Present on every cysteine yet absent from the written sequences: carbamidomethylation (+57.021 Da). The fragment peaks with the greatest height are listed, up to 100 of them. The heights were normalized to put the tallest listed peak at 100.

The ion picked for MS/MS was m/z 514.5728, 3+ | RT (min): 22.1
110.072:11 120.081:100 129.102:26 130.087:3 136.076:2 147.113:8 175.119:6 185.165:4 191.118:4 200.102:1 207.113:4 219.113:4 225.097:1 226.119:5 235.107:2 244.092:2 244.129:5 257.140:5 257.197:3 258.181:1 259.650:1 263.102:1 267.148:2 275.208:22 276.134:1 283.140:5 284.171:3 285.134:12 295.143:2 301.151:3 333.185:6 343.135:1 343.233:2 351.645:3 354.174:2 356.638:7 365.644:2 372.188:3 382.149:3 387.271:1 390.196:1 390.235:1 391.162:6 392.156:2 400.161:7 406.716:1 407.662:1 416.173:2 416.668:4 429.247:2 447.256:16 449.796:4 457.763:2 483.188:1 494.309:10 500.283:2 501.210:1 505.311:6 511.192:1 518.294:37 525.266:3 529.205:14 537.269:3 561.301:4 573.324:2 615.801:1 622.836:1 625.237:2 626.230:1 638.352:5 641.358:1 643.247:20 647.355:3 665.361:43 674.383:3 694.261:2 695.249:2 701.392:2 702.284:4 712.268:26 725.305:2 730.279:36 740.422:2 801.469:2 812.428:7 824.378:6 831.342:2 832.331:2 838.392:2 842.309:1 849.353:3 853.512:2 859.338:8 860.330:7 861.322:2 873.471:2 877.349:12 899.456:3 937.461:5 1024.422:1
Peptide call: HFDENSFFAGDKK, confident
Monoisotopic mass: 1540.6947 Da
Error: +1.2 ppm
Explained intensity: 78%
Cleavages seen: 11 of 12
Neutral mass: 1540.697 Da
Residues the ladder does not order: H1-F2
Marked peaks: 110.072 imm H, 120.081 imm F, 129.102 y(1)-H2O, 130.087 y(1)-NH3, 147.113 y(1), 191.118 internal-FA-CO, 207.113 internal-SF-CO, 219.113 internal-FA, 235.107 internal-SF, 244.092 internal-EN, 244.129 internal-DK, 257.140 a(2), 257.197 y(2)-H2O, 258.181 y(2)-NH3, 259.650 y(5)²⁺, 263.102 internal-FD, 267.148 internal-FF-CO, 275.208 y(2), 276.134 internal-FAG, 285.134 b(2), 295.143 internal-FF, 301.151 internal-GDK, 333.185 y(6)²⁺, 356.638 b(6)-H2O²⁺, 365.644 b(6)²⁺, 372.188 internal-AGDK, 382.149 b(3)-H2O, 390.235 y(3), 391.162 internal-FAGD, 400.161 b(3), 406.716 y(7)²⁺, 429.247 y(4)-H2O, 447.256 y(4), 500.283 y(5)-H2O, 501.210 a(4), 511.192 b(4)-H2O, 518.294 y(5), 529.205 b(4), 625.237 b(5)-H2O, 643.247 b(5), 647.355 y(6)-H2O, 665.361 y(6), 702.284 a(6), 712.268 b(6)-H2O, 730.279 b(6), 812.428 y(7), 849.353 a(7), 859.338 b(7)-H2O, 877.349 b(7), 899.456 y(8), 1024.422 b(8)

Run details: Source species: Homo sapiens. Tandem mass spectra were obtained by HCD.